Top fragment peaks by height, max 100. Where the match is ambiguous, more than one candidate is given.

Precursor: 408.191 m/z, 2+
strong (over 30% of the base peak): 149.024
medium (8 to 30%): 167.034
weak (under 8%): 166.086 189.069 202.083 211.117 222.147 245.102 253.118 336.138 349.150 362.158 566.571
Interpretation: MGFINSF
Reliability: 75%
Competing matches: none close
Measured neutral mass: 814.367 Da
Peak assignments: 166.09 y1, 189.07 b2, 253.12 y2, 336.14 b3, 349.15 y3-H2O

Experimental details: Taxonomy: Mus musculus. Recorded for this sample: material: RNA pull-down eluate from differentiated neuronal cell lysate; extract: desthiobiotinylated RNA affinity purification. Protein cleavage by trypsin. Acquisition instrument: Q Exactive HF. The peak lists were processed by MaxQuant, which moves fragments of known charge to their 1+ m/z.